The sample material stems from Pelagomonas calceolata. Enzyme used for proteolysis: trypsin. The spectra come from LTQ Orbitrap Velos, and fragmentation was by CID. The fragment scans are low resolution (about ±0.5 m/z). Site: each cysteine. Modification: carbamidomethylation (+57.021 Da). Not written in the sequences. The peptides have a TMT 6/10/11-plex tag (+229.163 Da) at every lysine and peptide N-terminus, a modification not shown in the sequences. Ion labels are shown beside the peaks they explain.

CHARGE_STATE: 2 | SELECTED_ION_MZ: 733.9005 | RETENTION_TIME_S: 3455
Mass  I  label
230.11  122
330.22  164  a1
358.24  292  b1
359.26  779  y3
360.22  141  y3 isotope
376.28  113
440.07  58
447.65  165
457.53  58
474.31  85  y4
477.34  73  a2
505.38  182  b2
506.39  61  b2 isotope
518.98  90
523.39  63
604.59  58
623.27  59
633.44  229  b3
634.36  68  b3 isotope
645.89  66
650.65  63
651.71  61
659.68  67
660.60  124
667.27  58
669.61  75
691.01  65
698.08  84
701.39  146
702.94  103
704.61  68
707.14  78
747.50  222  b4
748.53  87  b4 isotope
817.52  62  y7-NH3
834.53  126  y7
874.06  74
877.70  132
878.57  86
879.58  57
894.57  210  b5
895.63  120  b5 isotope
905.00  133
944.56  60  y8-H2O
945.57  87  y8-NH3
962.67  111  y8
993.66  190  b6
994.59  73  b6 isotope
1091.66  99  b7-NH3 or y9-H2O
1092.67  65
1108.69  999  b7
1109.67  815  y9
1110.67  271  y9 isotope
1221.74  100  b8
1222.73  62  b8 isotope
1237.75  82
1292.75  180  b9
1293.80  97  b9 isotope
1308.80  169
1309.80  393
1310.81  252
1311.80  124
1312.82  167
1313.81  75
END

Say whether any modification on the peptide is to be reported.
No, none.

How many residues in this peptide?
Residues: 10.

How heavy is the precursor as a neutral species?
Using (m/z − 1.00728) × 2, the mass is 1465.786 Da.

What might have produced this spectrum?
QFQNFVDIAR (confidence 99%)